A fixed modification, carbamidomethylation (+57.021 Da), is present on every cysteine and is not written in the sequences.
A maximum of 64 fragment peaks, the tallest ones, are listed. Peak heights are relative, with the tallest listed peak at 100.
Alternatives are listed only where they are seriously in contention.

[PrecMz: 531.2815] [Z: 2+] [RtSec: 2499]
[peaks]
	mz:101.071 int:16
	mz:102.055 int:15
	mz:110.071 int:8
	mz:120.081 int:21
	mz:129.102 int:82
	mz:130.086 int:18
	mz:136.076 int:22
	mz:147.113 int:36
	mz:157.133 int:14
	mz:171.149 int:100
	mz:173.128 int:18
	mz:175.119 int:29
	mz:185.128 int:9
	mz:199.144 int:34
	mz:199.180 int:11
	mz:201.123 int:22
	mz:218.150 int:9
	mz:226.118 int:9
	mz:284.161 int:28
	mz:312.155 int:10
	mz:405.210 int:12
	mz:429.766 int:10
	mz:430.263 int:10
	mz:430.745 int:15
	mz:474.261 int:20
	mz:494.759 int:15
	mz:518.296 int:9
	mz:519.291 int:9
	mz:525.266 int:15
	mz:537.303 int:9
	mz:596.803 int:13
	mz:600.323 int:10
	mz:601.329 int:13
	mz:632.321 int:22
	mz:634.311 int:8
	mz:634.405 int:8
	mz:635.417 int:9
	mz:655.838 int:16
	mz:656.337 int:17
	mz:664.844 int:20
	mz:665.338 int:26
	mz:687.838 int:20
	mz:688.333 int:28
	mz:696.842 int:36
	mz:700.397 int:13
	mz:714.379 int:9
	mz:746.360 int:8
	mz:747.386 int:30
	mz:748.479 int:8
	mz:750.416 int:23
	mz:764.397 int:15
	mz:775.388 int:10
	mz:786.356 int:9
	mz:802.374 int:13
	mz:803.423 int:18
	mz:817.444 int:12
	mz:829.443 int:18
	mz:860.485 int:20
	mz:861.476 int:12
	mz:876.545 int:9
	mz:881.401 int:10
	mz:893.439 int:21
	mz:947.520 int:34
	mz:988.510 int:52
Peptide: KMAGHYNLK
Confidence: 90%
Mods: none; Calculated mass: 1060.5488 Da; Mass error: -0.3 ppm; Bonds covered: 4 of 8; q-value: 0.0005; From protein: Thioredoxin domain-containing protein (DW712_04895, A0A414LIY2); Location: 411-419; Protein's organism: Bacteroides intestinalis
Ion assignments:
H immonium: 110.07
y1-H2O: 129.10
y1-NH3: 130.09
Y immonium: 136.08
y1: 147.11
b5: 525.27
y4: 537.30
b6: 688.33
b7: 802.37

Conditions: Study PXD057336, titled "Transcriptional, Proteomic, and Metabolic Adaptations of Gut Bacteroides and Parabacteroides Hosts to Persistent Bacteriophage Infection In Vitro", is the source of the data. The protein sample was treated with trypsin for digestion. Which instrument and fragmentation? Orbitrap Exploris 480 and HCD.